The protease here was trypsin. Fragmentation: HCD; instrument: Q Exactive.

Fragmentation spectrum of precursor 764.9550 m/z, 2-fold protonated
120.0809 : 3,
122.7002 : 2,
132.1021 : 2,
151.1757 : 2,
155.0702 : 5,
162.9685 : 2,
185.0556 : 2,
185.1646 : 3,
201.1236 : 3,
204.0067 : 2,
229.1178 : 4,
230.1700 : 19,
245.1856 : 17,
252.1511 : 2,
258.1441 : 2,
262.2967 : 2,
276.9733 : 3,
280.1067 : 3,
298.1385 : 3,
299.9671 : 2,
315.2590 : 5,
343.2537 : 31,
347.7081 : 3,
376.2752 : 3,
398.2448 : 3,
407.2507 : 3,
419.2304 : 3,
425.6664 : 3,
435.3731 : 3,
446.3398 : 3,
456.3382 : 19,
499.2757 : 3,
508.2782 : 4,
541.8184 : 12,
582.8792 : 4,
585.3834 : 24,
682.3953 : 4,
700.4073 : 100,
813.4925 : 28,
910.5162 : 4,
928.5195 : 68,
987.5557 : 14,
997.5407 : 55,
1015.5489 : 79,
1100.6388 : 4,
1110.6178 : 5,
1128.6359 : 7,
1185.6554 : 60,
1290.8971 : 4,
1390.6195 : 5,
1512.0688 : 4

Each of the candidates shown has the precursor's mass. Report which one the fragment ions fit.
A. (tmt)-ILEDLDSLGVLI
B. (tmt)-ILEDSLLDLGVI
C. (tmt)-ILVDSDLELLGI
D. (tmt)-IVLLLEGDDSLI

Answer: A
A count of matched b and y ions gives 11 for A, 6 for B, 3 for C and 3 for D.

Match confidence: confident, 99%
Annotated peaks: 700.4073 b4; 1015.5489 b7; 928.5195 b6; 1185.6554 b9; 997.5407 b7-H2O; 343.2537 b1; 813.4925 b5; 585.3834 b3; 456.3382 b2; 230.1700 tag ion; 245.1856 y2; 987.5557 a7; 1128.6359 b8; 315.2590 a1; 1110.6178 b8-H2O; 682.3953 b4-H2O; 1100.6388 a8; 229.1178 DL internal; 910.5162 b6-H2O; 201.1236 SL internal; 258.1441 SLG internal; 132.1021 y1